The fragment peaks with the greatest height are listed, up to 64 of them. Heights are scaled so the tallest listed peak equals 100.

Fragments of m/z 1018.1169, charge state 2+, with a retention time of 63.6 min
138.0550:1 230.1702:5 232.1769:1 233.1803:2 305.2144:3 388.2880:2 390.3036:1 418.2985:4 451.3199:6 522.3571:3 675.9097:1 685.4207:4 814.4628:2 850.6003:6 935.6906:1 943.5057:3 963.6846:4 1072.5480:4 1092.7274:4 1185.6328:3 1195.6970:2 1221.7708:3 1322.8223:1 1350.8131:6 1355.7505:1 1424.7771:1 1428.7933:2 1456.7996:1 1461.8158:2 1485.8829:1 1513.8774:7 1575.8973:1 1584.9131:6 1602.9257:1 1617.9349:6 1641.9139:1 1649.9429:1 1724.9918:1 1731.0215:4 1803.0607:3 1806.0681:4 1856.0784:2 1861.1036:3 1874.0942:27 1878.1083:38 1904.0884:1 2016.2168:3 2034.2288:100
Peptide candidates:
1. (tmtpro)-IK(tmtpro)IEEEYAK(tmtpro) 0.99
Elemental formula: C75[13C]21H158N14[15N]6O26
Share of listed intensity explained: 28%
Backbone bonds with an ion: 8 of 8
Measured neutral mass: 2034.219 Da
Residues whose order the peaks leave open: none
Fragment annotation: 1513.8774 (b7), 1584.9131 (b8), 850.6003 (b2), 1617.9349 (y8), 1350.8131 (b6), 451.3199 (y1), 418.2985 (b1), 1092.7274 (b4), 963.6846 (b3), 1072.5480 (y6), 685.4207 (y3), 1221.7708 (b5), 305.2144 (whole tag), 522.3571 (y2), 1185.6328 (y7), 943.5057 (y5), 814.4628 (y4), 1485.8829 (a7), 390.3036 (a1), 675.9097 (b6 2+), 935.6906 (a3), 1322.8223 (a6)

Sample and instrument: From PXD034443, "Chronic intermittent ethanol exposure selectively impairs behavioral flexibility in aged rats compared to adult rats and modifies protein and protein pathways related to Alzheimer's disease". The sample was obtained from Rattus norvegicus. Sample details: material: hippocampus; time: young adult (8 weeks old at start); tmt mix: ethanol gavage and water gavage rats; fraction: 6. Peptides were produced with trypsin as the protease. Source instrument: Q Exactive HF.